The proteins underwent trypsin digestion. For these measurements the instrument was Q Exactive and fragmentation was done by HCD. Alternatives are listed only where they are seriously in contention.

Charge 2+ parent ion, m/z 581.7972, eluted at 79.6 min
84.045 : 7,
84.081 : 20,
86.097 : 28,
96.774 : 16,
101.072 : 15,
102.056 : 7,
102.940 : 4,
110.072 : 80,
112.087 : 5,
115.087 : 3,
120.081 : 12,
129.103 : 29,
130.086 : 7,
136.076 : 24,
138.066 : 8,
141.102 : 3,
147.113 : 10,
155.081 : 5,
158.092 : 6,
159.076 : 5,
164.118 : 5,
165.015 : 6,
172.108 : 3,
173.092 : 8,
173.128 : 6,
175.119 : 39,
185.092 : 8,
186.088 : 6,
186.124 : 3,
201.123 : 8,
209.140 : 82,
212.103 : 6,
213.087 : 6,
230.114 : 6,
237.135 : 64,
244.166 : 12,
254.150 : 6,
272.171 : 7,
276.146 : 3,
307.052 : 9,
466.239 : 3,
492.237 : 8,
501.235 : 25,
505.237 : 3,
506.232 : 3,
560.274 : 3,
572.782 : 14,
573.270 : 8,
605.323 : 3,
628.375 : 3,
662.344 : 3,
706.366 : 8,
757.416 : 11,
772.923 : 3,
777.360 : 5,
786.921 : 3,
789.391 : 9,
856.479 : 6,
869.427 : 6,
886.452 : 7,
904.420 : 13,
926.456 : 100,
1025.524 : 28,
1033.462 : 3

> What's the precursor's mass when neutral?
Neutral mass = 2 × (m/z − 1.00728) = 1161.580 Da.

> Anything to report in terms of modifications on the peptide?
No modifications to list.

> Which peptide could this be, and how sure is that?
HVGYTITTDR, confident

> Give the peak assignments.
86.097: immonium L/I, 110.072: immonium H, 112.087: immonium R-NH3, 136.076: immonium Y, 158.092: y1-NH3, 175.119: y1, 209.140: a2, 237.135: b2, 276.146: b3-H2O, 492.237: y4, 572.782: p-H2O++, 605.323: y5, 706.366: y6, 869.427: y7, 926.456: y8, 1025.524: y9

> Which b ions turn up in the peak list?
b2.

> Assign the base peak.
Assignment for m/z 926.456: y8, i.e. the last 8 residues (GYTITTDR), charge 1+.

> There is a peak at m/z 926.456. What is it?
The signal at m/z 926.456 corresponds to y8, namely the last 8 residues (GYTITTDR), charge 1+.

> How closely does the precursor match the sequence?
The expected m/z is 581.7962, making the error +1.7 ppm.